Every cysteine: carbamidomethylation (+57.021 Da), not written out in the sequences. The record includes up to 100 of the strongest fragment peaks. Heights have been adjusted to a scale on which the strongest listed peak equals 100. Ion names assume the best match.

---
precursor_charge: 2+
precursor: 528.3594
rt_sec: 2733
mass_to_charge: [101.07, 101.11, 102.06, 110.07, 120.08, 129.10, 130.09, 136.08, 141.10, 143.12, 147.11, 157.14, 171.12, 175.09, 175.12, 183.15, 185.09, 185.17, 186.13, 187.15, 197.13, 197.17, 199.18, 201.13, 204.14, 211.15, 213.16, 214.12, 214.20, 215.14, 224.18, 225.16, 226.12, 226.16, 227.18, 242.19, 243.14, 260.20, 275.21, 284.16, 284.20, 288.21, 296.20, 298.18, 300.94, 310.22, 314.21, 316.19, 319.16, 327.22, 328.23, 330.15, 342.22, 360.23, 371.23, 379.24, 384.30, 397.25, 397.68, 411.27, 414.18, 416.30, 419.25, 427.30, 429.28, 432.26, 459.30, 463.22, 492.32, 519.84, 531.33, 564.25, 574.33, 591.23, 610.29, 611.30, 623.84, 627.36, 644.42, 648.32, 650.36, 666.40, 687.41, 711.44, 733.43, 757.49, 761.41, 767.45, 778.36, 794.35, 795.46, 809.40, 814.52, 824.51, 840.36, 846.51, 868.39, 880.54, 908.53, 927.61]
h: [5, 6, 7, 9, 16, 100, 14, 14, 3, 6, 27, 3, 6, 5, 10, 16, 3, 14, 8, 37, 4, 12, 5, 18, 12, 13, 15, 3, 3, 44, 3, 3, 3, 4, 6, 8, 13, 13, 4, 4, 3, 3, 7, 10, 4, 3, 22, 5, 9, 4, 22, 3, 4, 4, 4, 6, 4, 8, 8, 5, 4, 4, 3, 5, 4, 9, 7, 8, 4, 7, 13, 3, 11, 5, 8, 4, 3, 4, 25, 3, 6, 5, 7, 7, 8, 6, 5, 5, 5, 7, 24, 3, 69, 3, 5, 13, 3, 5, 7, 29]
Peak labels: y1 175.12, y2 288.21, y4 432.26, y5 531.33, y6 644.42, y8 814.52, y9 927.61, b2 242.19, b2-H2O 224.18, b2-NH3 225.16, a1 101.11, a2 214.20, prec-NH3 2+ 519.84
Rank 1: KIGILVGSLR
Reliability: 0.99
Modifications: none
Chemical formula: C48H90N14O12
Calculated mass: 1054.6863 Da
Bond coverage: 7 of 9
Measured neutral mass: 1054.704 Da
Apparently also in the isolation window: EFHPSPTVIDVGGVK [z=3] - y1 147.11, y4 360.23, b3 414.18, y5 459.30, y6 574.33, y7 687.41

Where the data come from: Recorded for this sample: material: bacterial cells; medium: meat simulation medium; time: exponential growth phase. Cleavage enzyme: trypsin. Tandem mass spectra were obtained on Q Exactive HF-X by means of HCD fragmentation.